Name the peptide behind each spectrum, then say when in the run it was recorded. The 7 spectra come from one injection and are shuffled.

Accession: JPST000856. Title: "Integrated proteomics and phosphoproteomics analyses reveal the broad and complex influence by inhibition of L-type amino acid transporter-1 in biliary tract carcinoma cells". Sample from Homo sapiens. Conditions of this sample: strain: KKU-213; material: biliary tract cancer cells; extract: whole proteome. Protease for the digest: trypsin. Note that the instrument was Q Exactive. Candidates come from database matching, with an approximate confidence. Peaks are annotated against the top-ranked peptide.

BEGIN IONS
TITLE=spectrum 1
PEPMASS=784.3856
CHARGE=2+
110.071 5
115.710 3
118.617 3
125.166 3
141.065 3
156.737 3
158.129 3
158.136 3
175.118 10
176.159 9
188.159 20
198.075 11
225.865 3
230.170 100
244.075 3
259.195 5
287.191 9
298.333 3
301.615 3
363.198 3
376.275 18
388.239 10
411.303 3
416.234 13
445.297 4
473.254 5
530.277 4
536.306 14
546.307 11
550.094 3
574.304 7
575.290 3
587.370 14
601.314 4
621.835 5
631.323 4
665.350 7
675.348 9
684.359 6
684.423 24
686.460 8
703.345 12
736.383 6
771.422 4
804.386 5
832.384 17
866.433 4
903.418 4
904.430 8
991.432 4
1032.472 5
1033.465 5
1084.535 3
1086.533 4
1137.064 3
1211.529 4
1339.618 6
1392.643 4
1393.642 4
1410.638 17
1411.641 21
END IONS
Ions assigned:
230.170 → cleaved tag
259.195 → a1
287.191 → b1
376.275 → y1
388.239 → a2
416.234 → b2
473.254 → b3
536.306 → y2
546.307 → a4
574.304 → b4
665.350 → y3
675.348 → a5
703.345 → b5
736.383 → y4
832.384 → b6
903.418 → b7
1032.472 → b8
Sequences that fit:
#1 (+229.16)-GEGTEEAEC(+57.02)K(+229.16) (0.99)
RT: 48.7 min

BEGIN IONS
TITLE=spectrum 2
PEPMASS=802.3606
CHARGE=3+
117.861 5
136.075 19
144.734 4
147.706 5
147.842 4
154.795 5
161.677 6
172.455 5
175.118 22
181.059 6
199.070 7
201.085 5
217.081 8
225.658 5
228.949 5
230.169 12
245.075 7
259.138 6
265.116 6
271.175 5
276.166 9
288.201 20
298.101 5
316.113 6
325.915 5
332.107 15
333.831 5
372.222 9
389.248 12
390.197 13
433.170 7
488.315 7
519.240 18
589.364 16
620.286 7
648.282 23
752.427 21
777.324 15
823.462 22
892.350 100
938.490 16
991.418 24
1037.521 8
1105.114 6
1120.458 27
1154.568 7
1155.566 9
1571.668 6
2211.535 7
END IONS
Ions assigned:
136.075 → imm(Y)
175.118 → y1
199.070 → SE-H2O internal
217.081 → SE internal
230.169 → cleaved tag
245.075 → ED internal
259.138 → y2-NH3
265.116 → YT internal
276.166 → y2
298.101 → EDA-H2O internal
316.113 → EDA internal
332.107 → SED internal
372.222 → y3-NH3
389.248 → y3
390.197 → b1
488.315 → y4
519.240 → b2
589.364 → y5
620.286 → a3
648.282 → b3
752.427 → y6
777.324 → b4
823.462 → y7
892.350 → b5
938.490 → y8
991.418 → b6
1120.458 → b7
1154.568 → y10
1155.566 → y10 isotope
Sequences that fit:
#1 (+229.16)-C(+57.02)EEEDVEMSEDAYTVLTR (0.99)
RT: 116.2 min

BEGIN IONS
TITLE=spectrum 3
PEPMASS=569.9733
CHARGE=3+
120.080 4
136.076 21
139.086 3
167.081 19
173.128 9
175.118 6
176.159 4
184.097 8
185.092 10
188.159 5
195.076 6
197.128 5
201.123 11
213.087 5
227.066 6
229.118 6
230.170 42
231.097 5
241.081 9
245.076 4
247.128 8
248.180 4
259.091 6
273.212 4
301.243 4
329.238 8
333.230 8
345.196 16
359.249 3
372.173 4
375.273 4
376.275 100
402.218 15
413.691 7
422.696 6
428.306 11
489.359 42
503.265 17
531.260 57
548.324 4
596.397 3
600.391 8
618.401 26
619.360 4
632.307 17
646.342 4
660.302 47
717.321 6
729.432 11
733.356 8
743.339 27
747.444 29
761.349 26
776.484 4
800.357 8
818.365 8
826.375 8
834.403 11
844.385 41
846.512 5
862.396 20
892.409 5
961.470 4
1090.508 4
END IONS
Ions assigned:
173.128 → TV-CO internal
201.123 → TV internal
213.087 → ET-H2O internal
229.118 → VE internal
230.170 → cleaved tag
231.097 → ET internal
241.081 → EE-H2O internal
259.091 → EE internal
345.196 → b1
359.249 → y1-NH3
372.173 → EEI internal
376.275 → y1
402.218 → b2
489.359 → y2
503.265 → a3
531.260 → b3
600.391 → y3-H2O
618.401 → y3
632.307 → a4
660.302 → b4
729.432 → y4-H2O
733.356 → a5
743.339 → b5-H2O
747.444 → y4
761.349 → b5
834.403 → a6
844.385 → b6-H2O
846.512 → y5
862.396 → b6
961.470 → b7
1090.508 → b8
Sequences that fit:
#1 (+229.16)-DGEETTVEEIK(+229.16) (0.99)
RT: 77.5 min

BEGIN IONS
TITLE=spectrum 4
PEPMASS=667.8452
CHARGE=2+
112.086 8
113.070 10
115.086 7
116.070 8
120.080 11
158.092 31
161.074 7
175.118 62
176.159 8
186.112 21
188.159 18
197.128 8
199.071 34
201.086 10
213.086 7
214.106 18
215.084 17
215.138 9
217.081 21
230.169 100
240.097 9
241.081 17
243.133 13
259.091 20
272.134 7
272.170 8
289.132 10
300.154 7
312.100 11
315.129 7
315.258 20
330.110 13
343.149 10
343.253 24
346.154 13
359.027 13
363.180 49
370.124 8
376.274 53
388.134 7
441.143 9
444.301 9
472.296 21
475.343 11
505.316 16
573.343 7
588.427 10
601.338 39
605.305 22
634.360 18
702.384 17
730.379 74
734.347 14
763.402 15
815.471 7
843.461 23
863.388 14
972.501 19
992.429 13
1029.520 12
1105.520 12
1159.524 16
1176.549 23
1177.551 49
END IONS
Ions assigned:
112.086 → imm(R-NH3)
158.092 → y1-NH3
175.118 → y1
230.169 → cleaved tag
289.132 → y2-NH3
300.154 → LEG internal
315.258 → a1
343.253 → b1
346.154 → y3-NH3
363.180 → y3
370.124 → EEE-H2O internal
388.134 → EEE internal
444.301 → a2
472.296 → b2
573.343 → a3
601.338 → b3
605.305 → y5
702.384 → a4
730.379 → b4
734.347 → y6
815.471 → a5
843.461 → b5
863.388 → y7
972.501 → b6
992.429 → y8
1029.520 → b7
Sequences that fit:
#1 (+229.16)-LEEELEGMR (0.99)
RT: 97.5 min

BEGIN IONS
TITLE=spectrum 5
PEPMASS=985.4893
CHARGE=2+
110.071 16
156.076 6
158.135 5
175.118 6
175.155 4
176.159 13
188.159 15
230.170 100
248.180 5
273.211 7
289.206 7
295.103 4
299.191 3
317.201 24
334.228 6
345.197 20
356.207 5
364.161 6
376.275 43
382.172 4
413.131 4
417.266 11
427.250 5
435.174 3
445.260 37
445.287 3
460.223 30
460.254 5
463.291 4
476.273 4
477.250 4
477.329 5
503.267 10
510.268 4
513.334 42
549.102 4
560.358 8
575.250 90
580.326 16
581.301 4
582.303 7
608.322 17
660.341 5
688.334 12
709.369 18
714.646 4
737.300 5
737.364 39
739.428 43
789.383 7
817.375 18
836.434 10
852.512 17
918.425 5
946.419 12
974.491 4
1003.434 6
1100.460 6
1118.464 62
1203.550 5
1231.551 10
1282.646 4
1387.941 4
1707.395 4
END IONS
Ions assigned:
110.071 → imm(H)
230.170 → cleaved tag
317.201 → a1
345.197 → b1
364.161 → PEH internal
376.275 → y1
460.223 → b2
513.334 → y2
575.250 → b3
660.341 → a4
688.334 → b4
739.428 → y4
789.383 → a5
817.375 → b5
852.512 → y5
918.425 → a6
946.419 → b6
1003.434 → b7
1100.460 → b8-H2O
1118.464 → b8
1203.550 → a9
1231.551 → b9
1282.646 → y9
Sequences that fit:
#1 (+229.16)-DDDIEEGDLPEHK(+229.16) (0.99)
RT: 74.5 min

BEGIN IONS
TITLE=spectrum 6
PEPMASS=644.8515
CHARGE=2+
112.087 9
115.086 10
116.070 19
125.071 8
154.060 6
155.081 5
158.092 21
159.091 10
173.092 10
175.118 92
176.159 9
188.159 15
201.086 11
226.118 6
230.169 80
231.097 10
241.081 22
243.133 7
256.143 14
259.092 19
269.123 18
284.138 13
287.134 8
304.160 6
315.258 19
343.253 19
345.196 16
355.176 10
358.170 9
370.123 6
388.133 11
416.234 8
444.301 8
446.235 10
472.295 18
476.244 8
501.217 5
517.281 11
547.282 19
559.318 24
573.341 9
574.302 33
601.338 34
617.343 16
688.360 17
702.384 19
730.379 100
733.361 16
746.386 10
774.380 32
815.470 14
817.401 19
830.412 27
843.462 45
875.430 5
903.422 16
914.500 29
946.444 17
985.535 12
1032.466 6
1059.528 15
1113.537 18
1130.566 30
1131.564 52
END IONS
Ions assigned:
112.087 → imm(R-NH3)
158.092 → y1-NH3
173.092 → AE-CO internal
175.118 → y1
201.086 → AE internal
230.169 → cleaved tag
231.097 → EE-CO internal
241.081 → EE-H2O internal
243.133 → EL internal
259.092 → EE internal
287.134 → y2-NH3
304.160 → y2
315.258 → a1
343.253 → b1
358.170 → y3-NH3
370.123 → EEE-H2O internal
388.133 → EEE internal
444.301 → a2
446.235 → y4
472.295 → b2
501.217 → EEEL internal
559.318 → y5
573.341 → a3
601.338 → b3
688.360 → y6
702.384 → a4
730.379 → b4
815.470 → a5
817.401 → y7
843.462 → b5
914.500 → b6
946.444 → y8
985.535 → b7
Sequences that fit:
#1 (+229.16)-LEEELAAER (0.99)
Probable co-eluting peptide: (+229.16)-DATGAEEEAPWAATER (3+), giving b2 416.234, y4 476.244, b3 517.281, y5 547.282, b4 574.302, y6 733.361, b6 774.380, y7 830.412, b7 903.422, b8 1032.466
RT: 81.9 min

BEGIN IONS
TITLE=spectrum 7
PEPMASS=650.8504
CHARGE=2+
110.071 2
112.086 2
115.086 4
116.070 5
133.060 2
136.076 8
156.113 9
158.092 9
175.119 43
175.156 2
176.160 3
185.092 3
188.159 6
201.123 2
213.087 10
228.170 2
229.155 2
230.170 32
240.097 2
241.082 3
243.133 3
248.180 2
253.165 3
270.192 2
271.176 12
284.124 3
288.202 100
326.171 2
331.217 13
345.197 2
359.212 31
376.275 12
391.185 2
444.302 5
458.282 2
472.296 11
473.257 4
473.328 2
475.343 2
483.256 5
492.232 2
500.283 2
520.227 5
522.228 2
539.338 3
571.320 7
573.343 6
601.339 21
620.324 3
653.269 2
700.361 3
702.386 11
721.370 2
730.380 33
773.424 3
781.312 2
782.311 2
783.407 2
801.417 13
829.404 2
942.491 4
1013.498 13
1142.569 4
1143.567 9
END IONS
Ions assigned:
112.086 → imm(R-NH3)
158.092 → y1-NH3
175.119 → y1
185.092 → PD-CO internal
213.087 → PD internal
230.170 → cleaved tag
243.133 → IE internal
270.192 → y2-H2O
271.176 → y2-NH3
284.124 → APD internal
288.202 → y2
326.171 → PDI internal
331.217 → a1
359.212 → b1
444.302 → a2
472.296 → b2
483.256 → y4-NH3
500.283 → y4
571.320 → y5
573.343 → a3
601.339 → b3
700.361 → y6
702.386 → a4
730.380 → b4
773.424 → a5
783.407 → b5-H2O
801.417 → b5
829.404 → y7
942.491 → y8
1013.498 → b7
Sequences that fit:
#1 (+229.16)-EIEEAPDIR (0.99)
RT: 71.1 min